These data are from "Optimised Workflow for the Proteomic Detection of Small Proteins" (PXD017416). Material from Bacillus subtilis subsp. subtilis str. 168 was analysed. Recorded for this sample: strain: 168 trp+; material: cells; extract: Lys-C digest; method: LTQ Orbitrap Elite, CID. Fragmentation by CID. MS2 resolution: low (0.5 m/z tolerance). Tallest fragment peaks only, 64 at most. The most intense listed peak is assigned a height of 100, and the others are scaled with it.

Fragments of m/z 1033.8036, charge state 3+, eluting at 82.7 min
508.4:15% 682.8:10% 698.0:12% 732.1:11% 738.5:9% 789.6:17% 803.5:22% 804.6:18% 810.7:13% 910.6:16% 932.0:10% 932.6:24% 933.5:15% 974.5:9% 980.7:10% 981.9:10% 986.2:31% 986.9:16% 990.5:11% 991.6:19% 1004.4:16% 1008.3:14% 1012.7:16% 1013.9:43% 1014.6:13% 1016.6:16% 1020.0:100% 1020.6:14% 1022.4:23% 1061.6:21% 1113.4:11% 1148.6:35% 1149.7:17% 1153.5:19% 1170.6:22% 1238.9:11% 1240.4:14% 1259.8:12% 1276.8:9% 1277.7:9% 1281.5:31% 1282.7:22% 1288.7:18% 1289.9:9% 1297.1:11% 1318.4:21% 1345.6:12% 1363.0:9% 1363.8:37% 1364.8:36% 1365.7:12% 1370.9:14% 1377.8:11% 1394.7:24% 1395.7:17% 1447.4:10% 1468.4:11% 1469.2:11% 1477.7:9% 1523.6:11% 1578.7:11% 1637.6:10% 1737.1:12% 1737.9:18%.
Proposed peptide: [Carbamyl]-TYGTGTHNDYQLQDVSQSEEGTHFTIK (80%)
Neutral mass: 3098.389 Da
Labelled peaks: y4 = 508.4 | b12(2+) = 698.0 | y13(2+) = 732.1 | y14(2+) = 789.6 | y7 = 803.5 | y8 = 932.6 | y8+i = 933.5 | y26(3+) = 986.2 | b9 = 990.5 | b18(2+) = 1020.0 | y9 = 1061.6 | y19(2+) = 1113.4 | y10 = 1148.6 | y10+i = 1149.7 | b10 = 1153.5 | y21(2+) = 1238.9 | y11 = 1276.8 | y11+i = 1277.7 | b11 = 1281.5 | b11+i = 1282.7 | y12 = 1363.8 | y12+i = 1364.8 | b12 = 1394.7 | b12+i = 1395.7 | b26-H2O(2+) = 1468.4